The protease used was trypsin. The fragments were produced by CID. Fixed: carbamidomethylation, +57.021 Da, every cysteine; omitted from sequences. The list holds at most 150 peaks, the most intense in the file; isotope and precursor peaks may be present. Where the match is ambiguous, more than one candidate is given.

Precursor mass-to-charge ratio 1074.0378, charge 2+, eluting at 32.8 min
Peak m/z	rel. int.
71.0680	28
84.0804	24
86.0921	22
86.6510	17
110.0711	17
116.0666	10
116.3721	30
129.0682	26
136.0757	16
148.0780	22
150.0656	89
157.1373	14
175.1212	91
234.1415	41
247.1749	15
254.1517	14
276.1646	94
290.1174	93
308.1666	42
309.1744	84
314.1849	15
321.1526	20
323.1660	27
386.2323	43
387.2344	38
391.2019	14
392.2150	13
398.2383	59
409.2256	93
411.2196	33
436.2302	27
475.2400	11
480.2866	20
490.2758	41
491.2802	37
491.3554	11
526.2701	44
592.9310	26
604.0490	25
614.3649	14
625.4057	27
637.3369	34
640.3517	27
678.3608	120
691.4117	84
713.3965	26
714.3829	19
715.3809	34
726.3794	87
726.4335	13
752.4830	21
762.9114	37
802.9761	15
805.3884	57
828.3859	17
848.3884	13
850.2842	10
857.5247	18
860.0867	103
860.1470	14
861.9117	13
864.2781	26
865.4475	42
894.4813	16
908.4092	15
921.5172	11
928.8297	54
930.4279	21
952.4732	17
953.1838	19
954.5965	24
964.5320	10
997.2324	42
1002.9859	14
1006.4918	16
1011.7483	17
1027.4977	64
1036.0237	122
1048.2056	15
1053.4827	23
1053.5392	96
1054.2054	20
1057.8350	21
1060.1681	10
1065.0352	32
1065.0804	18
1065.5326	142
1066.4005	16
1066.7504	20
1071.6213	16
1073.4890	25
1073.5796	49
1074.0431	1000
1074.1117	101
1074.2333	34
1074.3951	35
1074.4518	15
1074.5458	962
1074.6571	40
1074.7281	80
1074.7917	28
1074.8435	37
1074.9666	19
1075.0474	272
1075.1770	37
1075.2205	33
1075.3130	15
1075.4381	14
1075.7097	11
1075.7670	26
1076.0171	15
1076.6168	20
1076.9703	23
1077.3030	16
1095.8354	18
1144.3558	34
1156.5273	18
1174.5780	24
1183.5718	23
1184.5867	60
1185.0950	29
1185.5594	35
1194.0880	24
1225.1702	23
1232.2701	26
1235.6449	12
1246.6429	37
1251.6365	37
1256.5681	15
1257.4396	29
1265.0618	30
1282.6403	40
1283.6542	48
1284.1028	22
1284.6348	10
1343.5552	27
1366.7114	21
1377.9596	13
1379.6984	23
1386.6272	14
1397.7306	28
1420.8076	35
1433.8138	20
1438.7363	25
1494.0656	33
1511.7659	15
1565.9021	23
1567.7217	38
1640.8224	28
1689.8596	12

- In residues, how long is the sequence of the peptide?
  Number of residues: 19.

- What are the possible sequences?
  - HGLTVEDLVMTGINYLDTR (90%)

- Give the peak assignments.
  1065.5326 precursor-NH3^2 | 276.1646 y2 | 409.2256 b4 | 175.1212 y1 | 1283.6542 y11+i | 308.1666 b3 | 865.4475 b8 | 490.2758 b5-H2O | 1282.6403 y11 | 637.3369 b6 | 1065.0352 precursor-H2O^2 | 1183.5718 y10 | 1366.7114 b13 | 110.0711 Imm-H | 136.0757 Imm-Y | 894.4813 y7 | 391.2019 y3 | 964.5320 b9

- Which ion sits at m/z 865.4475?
  The ion observed at m/z 865.4475 is b8. It represents the first 8 residues (HGLTVEDL), charge 1+.

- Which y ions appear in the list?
  y1, y2, y3, y7, y10 and y11.

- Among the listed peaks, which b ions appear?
  b3, b4, b6, b8, b9 and b13.

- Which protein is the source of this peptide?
  Outer dynein arm-docking complex subunit 4 (CNP, F6T4B2), residues 248 to 266; number of other genes with the same peptide: 1.